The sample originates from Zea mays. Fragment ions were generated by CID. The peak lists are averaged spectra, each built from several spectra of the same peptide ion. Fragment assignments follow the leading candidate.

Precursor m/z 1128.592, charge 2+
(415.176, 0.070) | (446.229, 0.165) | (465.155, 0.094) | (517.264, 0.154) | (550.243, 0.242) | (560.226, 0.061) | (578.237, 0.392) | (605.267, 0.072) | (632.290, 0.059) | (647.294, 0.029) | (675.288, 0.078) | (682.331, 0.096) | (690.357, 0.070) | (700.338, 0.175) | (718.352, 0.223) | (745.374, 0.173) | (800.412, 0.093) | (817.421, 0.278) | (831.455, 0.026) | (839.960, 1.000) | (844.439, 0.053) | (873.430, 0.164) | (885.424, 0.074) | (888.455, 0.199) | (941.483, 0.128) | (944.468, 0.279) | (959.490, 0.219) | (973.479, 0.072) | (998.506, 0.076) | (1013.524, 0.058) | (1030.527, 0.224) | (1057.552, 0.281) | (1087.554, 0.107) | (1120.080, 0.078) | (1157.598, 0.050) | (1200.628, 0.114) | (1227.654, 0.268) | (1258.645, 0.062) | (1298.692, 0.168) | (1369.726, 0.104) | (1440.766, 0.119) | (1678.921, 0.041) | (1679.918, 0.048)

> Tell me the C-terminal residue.
Arginine [R].

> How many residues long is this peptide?
20 amino acid residues.

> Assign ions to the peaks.
517.264 (y4) | 632.290 (y5) | 745.374 (y6) | 844.439 (y7) | 973.479 (y8) | 1157.598 (y10) | 1258.645 (y11) | 1678.921 (y15) | 839.960 (y15++) | 465.155 (b4) | 578.237 (b5) | 675.288 (b6) | 885.424 (b8) | 998.506 (b9) | 831.455 (y15-NH3++) | 560.226 (b5-H2O) | 550.243 (a5) | 647.294 (a6) | 415.176 (DEGL internal) | 1679.918 (y15 13C)

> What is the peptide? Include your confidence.
YDEGLPPILTALEVLDNDIR [99%]

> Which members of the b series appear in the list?
b4, b5, b6, b8 and b9.

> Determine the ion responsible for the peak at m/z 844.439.
The peak at m/z 844.439 is the ion y7, which here means the last 7 residues (VLDNDIR), charge 1+.

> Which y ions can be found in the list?
y4, y5, y6, y7, y8, y10, y11 and y15.

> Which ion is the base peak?
That's y15++ at m/z 839.960, in other words the last 15 residues (PPILTALEVLDNDIR), charge 2+.